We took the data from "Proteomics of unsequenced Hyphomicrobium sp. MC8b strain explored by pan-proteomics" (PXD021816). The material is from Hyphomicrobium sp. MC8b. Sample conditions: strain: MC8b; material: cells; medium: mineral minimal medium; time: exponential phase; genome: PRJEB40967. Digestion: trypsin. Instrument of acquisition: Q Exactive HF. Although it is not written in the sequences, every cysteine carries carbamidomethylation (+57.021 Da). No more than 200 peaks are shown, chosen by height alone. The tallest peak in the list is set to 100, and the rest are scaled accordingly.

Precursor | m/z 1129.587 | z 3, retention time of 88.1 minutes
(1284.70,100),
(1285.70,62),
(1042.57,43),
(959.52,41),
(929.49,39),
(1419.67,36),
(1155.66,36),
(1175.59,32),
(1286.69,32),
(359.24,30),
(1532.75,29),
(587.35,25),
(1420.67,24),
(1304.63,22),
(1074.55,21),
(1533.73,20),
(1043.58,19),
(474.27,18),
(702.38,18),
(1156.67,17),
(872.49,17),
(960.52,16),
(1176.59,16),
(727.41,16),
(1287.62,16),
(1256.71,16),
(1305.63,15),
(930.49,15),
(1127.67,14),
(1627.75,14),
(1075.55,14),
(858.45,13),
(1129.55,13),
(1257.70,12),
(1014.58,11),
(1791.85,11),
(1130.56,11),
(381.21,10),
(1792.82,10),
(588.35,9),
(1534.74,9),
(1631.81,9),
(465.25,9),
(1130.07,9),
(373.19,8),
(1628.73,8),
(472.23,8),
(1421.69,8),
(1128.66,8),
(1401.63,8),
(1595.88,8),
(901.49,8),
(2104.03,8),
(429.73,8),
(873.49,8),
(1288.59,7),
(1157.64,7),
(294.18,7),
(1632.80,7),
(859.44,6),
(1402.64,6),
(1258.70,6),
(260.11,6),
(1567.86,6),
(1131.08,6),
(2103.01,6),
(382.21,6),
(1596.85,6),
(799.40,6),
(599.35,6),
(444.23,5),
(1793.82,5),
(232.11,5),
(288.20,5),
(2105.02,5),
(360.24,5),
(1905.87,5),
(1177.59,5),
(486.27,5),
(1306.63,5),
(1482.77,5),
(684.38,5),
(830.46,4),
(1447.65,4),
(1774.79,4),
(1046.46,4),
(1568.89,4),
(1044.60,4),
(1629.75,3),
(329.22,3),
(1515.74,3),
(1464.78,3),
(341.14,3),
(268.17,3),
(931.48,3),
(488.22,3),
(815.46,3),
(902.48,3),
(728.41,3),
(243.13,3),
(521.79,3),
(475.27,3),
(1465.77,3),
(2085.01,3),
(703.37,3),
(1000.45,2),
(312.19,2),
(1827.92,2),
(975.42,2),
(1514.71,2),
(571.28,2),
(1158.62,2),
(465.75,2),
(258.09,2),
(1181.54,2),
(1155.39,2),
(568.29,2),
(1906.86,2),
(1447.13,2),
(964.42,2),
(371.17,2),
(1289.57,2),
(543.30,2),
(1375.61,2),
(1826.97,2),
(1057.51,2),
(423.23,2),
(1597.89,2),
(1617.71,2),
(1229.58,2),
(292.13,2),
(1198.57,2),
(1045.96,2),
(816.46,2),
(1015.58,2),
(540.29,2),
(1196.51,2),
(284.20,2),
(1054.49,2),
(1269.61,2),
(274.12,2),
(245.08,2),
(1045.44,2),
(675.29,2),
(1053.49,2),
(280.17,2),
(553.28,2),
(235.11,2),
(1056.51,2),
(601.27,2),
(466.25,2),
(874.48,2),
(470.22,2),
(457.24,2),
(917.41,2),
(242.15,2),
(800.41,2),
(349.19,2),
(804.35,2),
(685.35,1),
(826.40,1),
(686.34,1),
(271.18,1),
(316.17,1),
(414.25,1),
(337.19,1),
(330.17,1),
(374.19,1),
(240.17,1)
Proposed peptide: RSEILQMALLEPTLCVLDETDSGLDIDALR 90%
Modifications: only the fixed ones
Calculated monoisotopic mass: 3385.7109 Da
Matched intensity: 73%
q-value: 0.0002
Order taken from the database: R1-E3, P12-L14, L29-R30
Matched peaks:
ion	m/z
y2	288.20
y3	359.24
y4	474.27
y5	587.35
y5(2+)	294.18
y6	702.38
y7	815.46
y8	872.49
y9	959.52
y10	1074.55
y11	1175.59
y12	1304.63
y13	1419.67
y14	1532.75
y15	1631.81
y16	1791.85
y19	2103.01
b3	373.19
b4	486.27
b5	599.35
b6	727.41
b7	858.45
b7(2+)	429.73
b8	929.49
b8(2+)	465.25
b9	1042.57
b9(2+)	521.79
b10	1155.66
b11	1284.70
b14	1595.88
y2-NH3	271.18
y4-NH3	457.24
y6-NH3	685.35
y10-NH3	1057.51
y12-NH3	1287.62
y19-H2O	2085.01
b13-H2O	1464.78
a7	830.46
a9	1014.58
a10	1127.67
a11	1256.71
QM-CO internal	232.11
LQ internal	242.15
EI internal	243.13
DE internal	245.08
QM internal	260.11
LC internal	274.12
PTL internal	312.19
MAL internal	316.17
SEI internal	330.17
LQMA internal	444.23
PTLC internal	472.23
CVLD internal	488.22
PTLCVL internal	684.38
y3 iso1	360.24
b3 iso1	374.19
b8(2+) iso1	465.75
b8(2+) iso2	466.25
y4 iso1	475.27
y5 iso1	588.35
y7 iso1	816.46
y8 iso1	873.49
b8 iso1	930.49
b8 iso2	931.48
y9 iso1	960.52
a9 iso1	1015.58
b9 iso1	1043.58
y10 iso1	1075.55
b10 iso1	1156.67
y11 iso1	1176.59
y11 iso2	1177.59
b11 iso1	1285.70
b11 iso2	1286.69
y12 iso1	1305.63
y12 iso2	1306.63
y13 iso1	1420.67
b13-H2O iso1	1465.77
y15 iso1	1632.80